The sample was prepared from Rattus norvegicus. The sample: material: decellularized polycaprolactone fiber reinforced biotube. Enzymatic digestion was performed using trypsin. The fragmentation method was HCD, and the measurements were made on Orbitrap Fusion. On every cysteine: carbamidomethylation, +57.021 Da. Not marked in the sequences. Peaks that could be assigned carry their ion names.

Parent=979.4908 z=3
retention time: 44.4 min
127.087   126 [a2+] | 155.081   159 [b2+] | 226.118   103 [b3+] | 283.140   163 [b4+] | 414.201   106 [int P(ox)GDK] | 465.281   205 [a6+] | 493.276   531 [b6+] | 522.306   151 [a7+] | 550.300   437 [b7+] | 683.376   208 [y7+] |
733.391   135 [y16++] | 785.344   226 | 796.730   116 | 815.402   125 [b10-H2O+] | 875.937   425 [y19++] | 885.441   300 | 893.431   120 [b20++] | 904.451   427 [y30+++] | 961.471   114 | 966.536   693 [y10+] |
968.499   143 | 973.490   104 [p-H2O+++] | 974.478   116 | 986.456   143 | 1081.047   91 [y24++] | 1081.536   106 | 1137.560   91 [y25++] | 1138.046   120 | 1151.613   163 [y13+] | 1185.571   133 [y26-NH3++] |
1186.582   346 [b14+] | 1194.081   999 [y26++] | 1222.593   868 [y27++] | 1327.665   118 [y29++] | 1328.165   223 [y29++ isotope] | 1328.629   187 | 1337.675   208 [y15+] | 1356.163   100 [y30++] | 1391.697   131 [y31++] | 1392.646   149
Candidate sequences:
  GPAGPIGP(ox)P(ox)GPAGQP(ox)GDKGEGGAP(ox)GLP(ox)GIAGPR | long shot, 35%
  none of these | likely, 65%
Observed mass: 2935.451 Da